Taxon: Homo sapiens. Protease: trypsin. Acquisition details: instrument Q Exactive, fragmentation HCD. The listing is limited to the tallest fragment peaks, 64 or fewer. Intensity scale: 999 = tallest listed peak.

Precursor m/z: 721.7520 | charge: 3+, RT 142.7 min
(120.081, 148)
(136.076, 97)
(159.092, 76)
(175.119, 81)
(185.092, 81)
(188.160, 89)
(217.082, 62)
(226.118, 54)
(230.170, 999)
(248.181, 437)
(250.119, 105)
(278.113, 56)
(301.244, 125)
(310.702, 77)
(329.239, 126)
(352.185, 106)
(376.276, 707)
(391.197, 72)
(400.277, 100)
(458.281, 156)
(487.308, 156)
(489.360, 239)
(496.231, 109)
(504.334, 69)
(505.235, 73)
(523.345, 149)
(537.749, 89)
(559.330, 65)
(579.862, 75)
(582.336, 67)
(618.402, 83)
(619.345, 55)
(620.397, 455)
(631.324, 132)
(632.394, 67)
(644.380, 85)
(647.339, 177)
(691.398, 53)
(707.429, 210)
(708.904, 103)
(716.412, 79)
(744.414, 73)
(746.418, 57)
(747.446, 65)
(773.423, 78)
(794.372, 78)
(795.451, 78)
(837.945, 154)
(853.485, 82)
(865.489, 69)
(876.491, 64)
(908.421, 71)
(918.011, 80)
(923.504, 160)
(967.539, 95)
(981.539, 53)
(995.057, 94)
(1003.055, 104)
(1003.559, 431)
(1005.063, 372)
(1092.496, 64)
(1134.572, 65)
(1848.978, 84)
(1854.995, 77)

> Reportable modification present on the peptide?
Yes; a TMT 6/10/11-plex tag on the N-terminus, a TMT 6/10/11-plex tag on K5 and a TMT 6/10/11-plex tag on K12.

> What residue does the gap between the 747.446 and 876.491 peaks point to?
The two peaks differ by 129.045; this matches glutamate (E), residue mass 129.043.

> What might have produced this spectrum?
* (+229.16)-VETLK(+229.16)EEEEELK(+229.16) | 99%

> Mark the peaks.
230.170,tag ion
301.244,a_1
329.239,b_1
376.276,y_1
458.281,b_2
489.360,y_2
559.330,b_3
579.862,b_6²⁺
618.402,y_3
644.380,b_7²⁺
708.904,b_8²⁺
746.418,y_8²⁺
747.446,y_4
773.423,b_9²⁺
837.945,b_10²⁺
853.485,y_10²⁺
876.491,y_5
918.011,y_11²⁺
1134.572,y_7

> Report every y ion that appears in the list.
y1, y2, y3, y4, y5, y7, y8, y10 and y11.

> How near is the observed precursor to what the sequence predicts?
Error +2.4 ppm vs. calculated m/z 721.7503.

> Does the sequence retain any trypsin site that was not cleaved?
Total missed: 1 (after K5).

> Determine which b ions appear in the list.
b1, b2, b3, b6, b7, b8, b9 and b10.